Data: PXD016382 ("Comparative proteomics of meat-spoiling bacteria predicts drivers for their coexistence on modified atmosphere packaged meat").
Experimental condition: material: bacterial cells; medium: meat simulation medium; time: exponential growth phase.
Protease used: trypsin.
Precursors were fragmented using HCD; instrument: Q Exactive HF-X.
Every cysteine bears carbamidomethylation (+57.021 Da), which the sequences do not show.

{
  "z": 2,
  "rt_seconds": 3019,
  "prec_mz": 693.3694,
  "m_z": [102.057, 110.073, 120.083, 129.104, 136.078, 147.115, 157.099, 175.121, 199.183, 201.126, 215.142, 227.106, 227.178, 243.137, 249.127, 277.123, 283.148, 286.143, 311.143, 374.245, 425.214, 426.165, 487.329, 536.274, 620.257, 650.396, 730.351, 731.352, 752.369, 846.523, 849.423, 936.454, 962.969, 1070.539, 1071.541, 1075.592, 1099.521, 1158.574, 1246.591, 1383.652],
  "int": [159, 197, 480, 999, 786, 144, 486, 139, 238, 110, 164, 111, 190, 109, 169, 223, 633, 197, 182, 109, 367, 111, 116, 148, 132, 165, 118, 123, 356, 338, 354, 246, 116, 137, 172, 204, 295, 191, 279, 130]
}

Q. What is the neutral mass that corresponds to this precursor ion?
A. 1384.724 Da. Working: subtract the proton mass 1.00728 from the m/z, then multiply by 2.

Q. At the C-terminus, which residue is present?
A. Lysine, symbol K.

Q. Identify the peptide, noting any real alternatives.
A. YFDNPVYIQVK - 99%

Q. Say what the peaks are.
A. [(147.12, "y1 +K"), (374.25, "y3 +QV"), (487.33, "y4 +I"), (650.40, "y5 +Y"), (846.52, "y7 +PV"), (1075.59, "y9 +DN"), (311.14, "b2 +YF"), (129.10, "y1-H2O"), (283.15, "a2"), (120.08, "immonium F"), (136.08, "immonium Y")]
Likely co-fragmented peptide: GVEIEAVHFYSPPYTSER (3+), giving b2 157.10, y1 175.12, b3 286.14, y6 752.37, y7 849.42, y8 936.45, y9 1099.52, y10 1246.59, y11 1383.65